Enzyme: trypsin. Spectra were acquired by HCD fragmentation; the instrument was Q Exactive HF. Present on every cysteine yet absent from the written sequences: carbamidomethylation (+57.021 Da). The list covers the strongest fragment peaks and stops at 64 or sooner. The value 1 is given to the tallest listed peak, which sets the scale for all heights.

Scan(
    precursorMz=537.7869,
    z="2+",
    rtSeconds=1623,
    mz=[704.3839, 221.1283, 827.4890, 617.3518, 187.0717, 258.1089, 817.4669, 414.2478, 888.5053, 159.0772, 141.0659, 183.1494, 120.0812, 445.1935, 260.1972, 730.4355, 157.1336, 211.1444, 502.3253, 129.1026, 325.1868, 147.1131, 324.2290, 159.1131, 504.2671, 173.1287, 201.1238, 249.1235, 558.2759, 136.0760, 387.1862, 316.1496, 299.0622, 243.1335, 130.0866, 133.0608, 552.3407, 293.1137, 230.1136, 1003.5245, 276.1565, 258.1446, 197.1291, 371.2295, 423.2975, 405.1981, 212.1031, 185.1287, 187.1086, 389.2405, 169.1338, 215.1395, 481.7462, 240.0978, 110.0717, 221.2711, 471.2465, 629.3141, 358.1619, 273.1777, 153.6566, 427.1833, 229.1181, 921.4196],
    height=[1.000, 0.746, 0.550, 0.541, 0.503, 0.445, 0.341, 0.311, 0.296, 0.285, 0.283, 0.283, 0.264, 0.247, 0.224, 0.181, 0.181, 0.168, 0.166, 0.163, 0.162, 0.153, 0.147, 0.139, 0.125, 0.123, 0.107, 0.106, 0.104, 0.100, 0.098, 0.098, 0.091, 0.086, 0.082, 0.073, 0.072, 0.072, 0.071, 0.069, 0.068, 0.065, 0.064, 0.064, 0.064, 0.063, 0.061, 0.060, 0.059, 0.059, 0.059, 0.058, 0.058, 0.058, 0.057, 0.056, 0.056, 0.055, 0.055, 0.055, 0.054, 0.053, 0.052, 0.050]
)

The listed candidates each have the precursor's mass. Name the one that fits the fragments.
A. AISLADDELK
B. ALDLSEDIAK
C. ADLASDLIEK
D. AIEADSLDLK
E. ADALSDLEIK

E; ADALSDLEIK. Matched b and y ion counts: 6 for A, 4 for B, 9 for C, 4 for D and 11 for E.

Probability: 0.99
Ion assignments: 129.1026 = y1-18, 130.0866 = y1-17, 147.1131 = y1, 157.1336 = int(AL-28), 159.0772 = a2, 173.1287 = int(LS-28), 185.1287 = int(AL), 187.0717 = b2, 201.1238 = int(LS), 215.1395 = int(LE-28), 229.1181 = int(DL), 230.1136 = a3, 240.0978 = b3-18, 243.1335 = int(LE), 258.1089 = b3, 260.1972 = y2, 316.1496 = int(LSD), 358.1619 = int(DLE), 371.2295 = y3-18, 387.1862 = int(DALS), 389.2405 = y3, 445.1935 = int(SDLE), 471.2465 = int(DLEI), 502.3253 = y4, 617.3518 = y5, 704.3839 = y6, 817.4669 = y7, 888.5053 = y8, 1003.5245 = y9